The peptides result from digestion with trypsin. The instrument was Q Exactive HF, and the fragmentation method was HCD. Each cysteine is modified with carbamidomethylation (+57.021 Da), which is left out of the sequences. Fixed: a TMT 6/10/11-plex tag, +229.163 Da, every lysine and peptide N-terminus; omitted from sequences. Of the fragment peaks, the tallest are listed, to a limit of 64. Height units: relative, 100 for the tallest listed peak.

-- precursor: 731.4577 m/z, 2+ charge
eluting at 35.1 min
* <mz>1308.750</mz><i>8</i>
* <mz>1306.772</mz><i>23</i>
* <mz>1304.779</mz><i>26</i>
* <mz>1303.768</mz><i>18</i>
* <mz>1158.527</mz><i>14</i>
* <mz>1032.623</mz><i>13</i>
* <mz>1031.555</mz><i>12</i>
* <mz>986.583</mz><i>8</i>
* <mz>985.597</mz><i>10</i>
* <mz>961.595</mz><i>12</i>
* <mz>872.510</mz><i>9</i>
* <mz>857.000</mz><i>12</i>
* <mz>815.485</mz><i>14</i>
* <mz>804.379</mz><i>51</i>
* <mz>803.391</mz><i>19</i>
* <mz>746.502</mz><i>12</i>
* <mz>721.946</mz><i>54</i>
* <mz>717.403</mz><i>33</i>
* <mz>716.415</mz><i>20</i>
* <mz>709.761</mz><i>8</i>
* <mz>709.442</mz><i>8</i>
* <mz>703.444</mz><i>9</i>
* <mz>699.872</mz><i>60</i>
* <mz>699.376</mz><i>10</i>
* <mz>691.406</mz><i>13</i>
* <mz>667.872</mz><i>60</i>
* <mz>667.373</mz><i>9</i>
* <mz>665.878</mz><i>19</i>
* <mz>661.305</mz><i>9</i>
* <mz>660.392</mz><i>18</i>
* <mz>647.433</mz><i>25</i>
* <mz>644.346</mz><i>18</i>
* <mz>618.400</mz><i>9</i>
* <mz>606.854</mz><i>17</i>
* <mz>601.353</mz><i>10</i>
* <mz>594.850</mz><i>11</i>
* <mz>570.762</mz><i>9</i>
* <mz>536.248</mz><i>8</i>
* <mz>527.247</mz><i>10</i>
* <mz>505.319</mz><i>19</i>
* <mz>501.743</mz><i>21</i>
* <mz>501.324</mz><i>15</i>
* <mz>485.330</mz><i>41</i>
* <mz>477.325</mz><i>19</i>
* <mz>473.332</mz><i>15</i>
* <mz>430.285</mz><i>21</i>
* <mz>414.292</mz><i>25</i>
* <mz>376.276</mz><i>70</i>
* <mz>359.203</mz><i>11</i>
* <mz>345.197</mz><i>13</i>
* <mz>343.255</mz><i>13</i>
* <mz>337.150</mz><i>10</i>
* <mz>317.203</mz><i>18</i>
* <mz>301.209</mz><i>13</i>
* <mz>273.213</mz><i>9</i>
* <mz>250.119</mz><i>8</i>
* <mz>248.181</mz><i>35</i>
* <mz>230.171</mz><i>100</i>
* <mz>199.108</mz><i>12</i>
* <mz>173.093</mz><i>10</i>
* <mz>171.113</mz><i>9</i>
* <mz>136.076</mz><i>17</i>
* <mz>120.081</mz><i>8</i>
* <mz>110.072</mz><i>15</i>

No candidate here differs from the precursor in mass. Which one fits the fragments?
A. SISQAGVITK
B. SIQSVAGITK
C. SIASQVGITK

It is C, SIASQVGITK. Matching b and y ions: 9 for A, 9 for B and 13 for C.

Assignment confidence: 99%
Fragment matches: y1+ = 376.276, y2+ = 477.325, y4+ = 647.433, y5+ = 746.502, y7+ = 961.595, y8+ = 1032.623, b1+ = 317.203, b2+ = 430.285, b3+ = 501.324, b5+ = 716.415, b6+ = 815.485, b7+ = 872.510, b8+ = 985.597, b5-NH3+ = 699.376, a3+ = 473.332, intact tag = 230.171